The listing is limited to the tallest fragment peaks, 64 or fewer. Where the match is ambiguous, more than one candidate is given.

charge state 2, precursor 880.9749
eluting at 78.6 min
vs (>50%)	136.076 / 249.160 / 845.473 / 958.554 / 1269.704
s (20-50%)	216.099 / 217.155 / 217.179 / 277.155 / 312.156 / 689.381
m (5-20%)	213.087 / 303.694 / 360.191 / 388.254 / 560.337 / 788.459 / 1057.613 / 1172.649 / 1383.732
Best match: LYTNPDVIGVETAGALK [very strong]
Precursor error: -0.2 ppm
Cleavages seen: 11 of 16
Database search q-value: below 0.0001
Source protein: Glycerol-3-phosphate dehydrogenase [NAD(P)+] (gpsA, Q93D83)
Order taken from the database: L1-Y2, T12-A13, G14-K17
Annotated peaks: 136.076 is immonium Y, 213.087 is int. PD, 216.099 is int. TN, 249.160 is a_2, 277.155 is b_2, 312.156 is int. PDV, 360.191 is b_3-H2O, 388.254 is y_4, 560.337 is y_6, 689.381 is y_7, 788.459 is y_8, 845.473 is y_9, 958.554 is y_10, 1057.613 is y_11, 1172.649 is y_12, 1269.704 is y_13, 1383.732 is y_14

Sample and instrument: Biological source: Streptococcus mutans serotype C. Recorded for this sample: material: cytoplasmic membrane; medium: Terleckyj defined medium; genotype: srtA deletion. Digestion was done with trypsin. Instrument for these spectra: Q Exactive HF.